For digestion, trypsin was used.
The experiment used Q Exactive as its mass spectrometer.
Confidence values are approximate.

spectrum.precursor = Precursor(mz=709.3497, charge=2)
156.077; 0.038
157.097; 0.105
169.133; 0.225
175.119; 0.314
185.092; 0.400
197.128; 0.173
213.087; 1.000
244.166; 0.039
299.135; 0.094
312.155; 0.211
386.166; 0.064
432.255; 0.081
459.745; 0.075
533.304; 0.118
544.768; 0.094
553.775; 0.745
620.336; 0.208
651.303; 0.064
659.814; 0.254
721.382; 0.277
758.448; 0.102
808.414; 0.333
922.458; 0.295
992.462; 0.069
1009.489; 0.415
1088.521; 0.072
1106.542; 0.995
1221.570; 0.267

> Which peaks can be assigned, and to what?
y1 at 175.119, y4 at 432.255, y5 at 533.304, y6 at 620.336, y7 at 721.382, y8 at 808.414, y9 at 922.458, y10 at 1009.489, y11 at 1106.542, y11++ at 553.775, y12 at 1221.570, y13++ at 659.814, b2 at 197.128, b3 at 312.155, y10-NH3 at 992.462, y11-H2O++ at 544.768, y13-NH3++ at 651.303, a2 at 169.133, int PS-CO at 157.097, int PS at 185.092, int PD at 213.087, int PSN at 299.135, int PSNS at 386.166

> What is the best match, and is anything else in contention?
- VPDPSNSTSTSAVR 99%